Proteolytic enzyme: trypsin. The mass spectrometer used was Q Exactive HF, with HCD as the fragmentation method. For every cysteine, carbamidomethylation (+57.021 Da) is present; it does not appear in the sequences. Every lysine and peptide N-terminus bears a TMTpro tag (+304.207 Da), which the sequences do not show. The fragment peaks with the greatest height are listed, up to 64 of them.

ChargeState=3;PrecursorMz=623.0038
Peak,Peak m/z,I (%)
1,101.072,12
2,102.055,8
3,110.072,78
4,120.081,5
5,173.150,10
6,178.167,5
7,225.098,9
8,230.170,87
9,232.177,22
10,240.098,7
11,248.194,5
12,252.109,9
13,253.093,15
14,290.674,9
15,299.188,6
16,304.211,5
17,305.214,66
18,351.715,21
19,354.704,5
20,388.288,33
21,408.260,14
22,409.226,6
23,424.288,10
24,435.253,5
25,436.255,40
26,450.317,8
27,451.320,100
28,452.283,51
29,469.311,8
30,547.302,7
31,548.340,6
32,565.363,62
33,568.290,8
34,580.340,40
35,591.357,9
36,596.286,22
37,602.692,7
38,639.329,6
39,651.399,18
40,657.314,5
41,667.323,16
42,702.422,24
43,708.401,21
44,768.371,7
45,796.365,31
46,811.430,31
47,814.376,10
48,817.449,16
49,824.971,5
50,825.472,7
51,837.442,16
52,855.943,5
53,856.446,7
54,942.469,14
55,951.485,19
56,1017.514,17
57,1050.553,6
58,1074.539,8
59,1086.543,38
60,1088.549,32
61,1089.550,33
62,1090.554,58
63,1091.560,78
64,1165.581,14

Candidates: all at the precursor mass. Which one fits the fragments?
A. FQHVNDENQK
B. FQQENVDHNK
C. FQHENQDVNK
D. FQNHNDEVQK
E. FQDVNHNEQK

B = FQQENVDHNK.

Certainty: 0.99
Marked peaks: imm(Q) 101.072 | imm(E) 102.055 | imm(H) 110.072 | imm(F) 120.081 | cleaved tag 305.214 | y3 2+ 351.715 | y4 2+ 409.226 | a1 424.288 | y1 451.320 | b1 452.283 | y2-NH3 548.340 | y2 565.363 | b2 580.340 | y3 702.422 | b3 708.401 | y4 817.449 | b4 837.442 | b5 951.485 | b6 1050.553 | b7 1165.581